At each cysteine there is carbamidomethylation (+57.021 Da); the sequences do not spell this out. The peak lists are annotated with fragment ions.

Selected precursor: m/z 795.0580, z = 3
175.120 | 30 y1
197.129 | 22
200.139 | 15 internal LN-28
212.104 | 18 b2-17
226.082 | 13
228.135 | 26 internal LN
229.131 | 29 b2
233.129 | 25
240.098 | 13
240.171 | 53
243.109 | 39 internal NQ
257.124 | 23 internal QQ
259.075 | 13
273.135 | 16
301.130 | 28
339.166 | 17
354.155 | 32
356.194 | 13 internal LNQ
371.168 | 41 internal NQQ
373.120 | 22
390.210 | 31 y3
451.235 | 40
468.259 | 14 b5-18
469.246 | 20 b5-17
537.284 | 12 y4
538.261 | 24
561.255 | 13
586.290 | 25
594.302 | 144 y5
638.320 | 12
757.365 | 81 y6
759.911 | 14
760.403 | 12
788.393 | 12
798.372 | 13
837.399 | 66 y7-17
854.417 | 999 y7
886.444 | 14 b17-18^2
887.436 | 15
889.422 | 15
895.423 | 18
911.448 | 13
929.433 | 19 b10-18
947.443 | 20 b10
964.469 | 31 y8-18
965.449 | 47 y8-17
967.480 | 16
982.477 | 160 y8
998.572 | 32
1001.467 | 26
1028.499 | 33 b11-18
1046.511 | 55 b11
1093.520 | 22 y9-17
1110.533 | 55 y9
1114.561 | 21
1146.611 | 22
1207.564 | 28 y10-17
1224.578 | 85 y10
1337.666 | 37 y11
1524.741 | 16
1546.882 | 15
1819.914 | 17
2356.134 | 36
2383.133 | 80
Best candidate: GK(+43.01)GTVSTESGVLNQQPYGFNTR
Est. probability: 70%
Other contenders: (+43.01)-GKGTVSTESGVLNQQPYGFNTR, 15%
The fragments leave the site open.

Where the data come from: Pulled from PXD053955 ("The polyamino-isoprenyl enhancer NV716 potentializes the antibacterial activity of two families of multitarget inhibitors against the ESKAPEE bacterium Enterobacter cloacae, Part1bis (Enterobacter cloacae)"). Taxon: Enterobacter cloacae. Digestion was done with trypsin. Spectra were acquired on Q Exactive Plus. Multiply charged fragments may be listed at their singly charged m/z, since the data were charge-deconvoluted.